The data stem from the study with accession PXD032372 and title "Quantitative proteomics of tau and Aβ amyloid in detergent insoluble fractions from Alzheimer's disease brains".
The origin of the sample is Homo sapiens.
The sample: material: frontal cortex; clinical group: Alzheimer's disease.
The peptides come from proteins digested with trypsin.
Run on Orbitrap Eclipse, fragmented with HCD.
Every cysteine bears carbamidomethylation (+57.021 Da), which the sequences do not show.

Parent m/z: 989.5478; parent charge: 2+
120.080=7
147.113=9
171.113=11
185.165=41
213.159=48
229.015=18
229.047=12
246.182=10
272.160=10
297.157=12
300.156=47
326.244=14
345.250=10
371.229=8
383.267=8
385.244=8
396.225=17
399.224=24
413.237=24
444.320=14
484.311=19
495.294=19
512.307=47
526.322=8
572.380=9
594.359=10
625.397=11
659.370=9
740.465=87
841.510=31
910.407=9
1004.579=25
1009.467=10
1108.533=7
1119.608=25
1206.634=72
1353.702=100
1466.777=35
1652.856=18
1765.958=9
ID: VILGEIFSDYTPAQVVVK
Estimated confidence: confident, 99%
Modifications: none
Molecular formula: C93H148N20O27
Calculated mass: 1977.0823 Da
Precursor error: -0.6 ppm
Bonds covered: 15 of 17
Protein match: Serine/threonine-protein kinase LMTK3 (LMTK3, Q96Q04)
Organism: Homo sapiens
Neutral mass: 1977.081 Da
Fragment matches: 120.080 (imm F); 147.113 (y1+); 171.113 (int(LG)); 185.165 (a2+); 213.159 (b2+); 246.182 (y2+); 297.157 (int(PAQ)); 300.156 (int(LGE)); 326.244 (b3+); 345.250 (y3+); 383.267 (b4+); 396.225 (int(PAQV)); 413.237 (int(ILGE)); 444.320 (y4+); 484.311 (a5+); 495.294 (int(PAQVV)); 512.307 (b5+); 572.380 (y5+); 594.359 (int(PAQVVV)); 625.397 (b6+); 740.465 (y7+); 841.510 (y8+); 1004.579 (y9+); 1119.608 (y10+); 1206.634 (y11+); 1353.702 (y12+); 1466.777 (y13+); 1652.856 (y15+); 1765.958 (y16+)